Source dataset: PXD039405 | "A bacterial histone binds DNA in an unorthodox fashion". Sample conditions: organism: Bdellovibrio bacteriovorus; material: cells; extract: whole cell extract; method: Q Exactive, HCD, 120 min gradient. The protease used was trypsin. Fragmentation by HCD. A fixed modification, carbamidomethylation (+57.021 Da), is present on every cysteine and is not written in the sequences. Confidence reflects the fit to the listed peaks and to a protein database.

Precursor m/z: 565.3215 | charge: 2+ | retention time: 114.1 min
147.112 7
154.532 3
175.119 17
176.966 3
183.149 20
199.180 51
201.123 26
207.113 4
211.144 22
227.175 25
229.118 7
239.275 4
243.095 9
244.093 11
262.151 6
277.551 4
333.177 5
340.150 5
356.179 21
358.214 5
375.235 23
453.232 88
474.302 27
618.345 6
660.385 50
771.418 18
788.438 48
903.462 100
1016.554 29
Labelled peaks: 175.12: y1, 199.18: a2, 201.12: int. LS, 227.18: b2, 229.12: int. LD, 244.09: int. DQ, 262.15: y2, 375.24: y3, 453.23: b4-NH3, 474.30: y4, 660.39: y5, 771.42: y6-NH3, 788.44: y6, 903.46: y7, 1016.55: y8
Call: ILDQWVLSR
Match probability: 99%
Theoretical neutral mass: 1128.6291 Da
Precursor mass error: -0.6 ppm
Explained intensity: 82%
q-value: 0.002
From protein: Isoleucine--tRNA ligase (ileS, Q6MKX0)
Protein positions: 687-695
Organism: Bdellovibrio bacteriovorus
Specificity: one end was not made by the enzyme